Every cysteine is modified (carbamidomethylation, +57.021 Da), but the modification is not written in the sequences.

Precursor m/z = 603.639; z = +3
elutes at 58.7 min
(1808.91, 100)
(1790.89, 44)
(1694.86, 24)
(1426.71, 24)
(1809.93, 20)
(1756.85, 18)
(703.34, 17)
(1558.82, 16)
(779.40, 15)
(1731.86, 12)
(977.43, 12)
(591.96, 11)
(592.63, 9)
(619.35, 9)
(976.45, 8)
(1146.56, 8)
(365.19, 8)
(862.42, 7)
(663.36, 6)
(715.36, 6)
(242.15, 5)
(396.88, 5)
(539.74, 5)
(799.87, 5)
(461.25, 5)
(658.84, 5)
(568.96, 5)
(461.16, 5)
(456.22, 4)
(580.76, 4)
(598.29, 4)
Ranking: {"NHLQGLTDNLDHIYR": 0.90}
PTMs: none | Calculated mass: 1807.8965 Da | Cleavages seen: 6 of 14 | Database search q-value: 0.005 | Neutral mass: 1807.895 Da
Fragment ions:
(1808.91, 100) <precursor+>
(1790.89, 44) <?>
(1694.86, 24) <y14+>
(1426.71, 24) <y12-H2O+>
(1809.93, 20) <?>
(1756.85, 18) <?>
(703.34, 17) <y5+>
(1558.82, 16) <?>
(779.40, 15) <y13++>
(1731.86, 12) <?>
(977.43, 12) <?>
(591.96, 11) <?>
(592.63, 9) <?>
(619.35, 9) <?>
(976.45, 8) <b9-NH3+>
(1146.56, 8) <y9+>
(365.19, 8) <b3+>
(862.42, 7) <b8-NH3+>
(663.36, 6) <b6+>
(715.36, 6) <?>
(242.15, 5) <?>
(396.88, 5) <?>
(539.74, 5) <?>
(799.87, 5) <?>
(461.25, 5) <?>
(658.84, 5) <y11++>
(568.96, 5) <?>
(461.16, 5) <?>
(456.22, 4) <?>
(580.76, 4) <?>
(598.29, 4) <?>

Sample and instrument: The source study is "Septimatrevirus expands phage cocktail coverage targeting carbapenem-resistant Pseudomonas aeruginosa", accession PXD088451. Septimatrevirus and Pbunavirus phages were isolated and characterized for host range against carbapenem-resistant Pseudomonas aeruginosa, cytotoxicity and cocktail stability. Proteomics was used to characterize a purified phage preparation (virion proteins); a single run is deposited. Digest: trypsin. Spectra from timsTOF HT.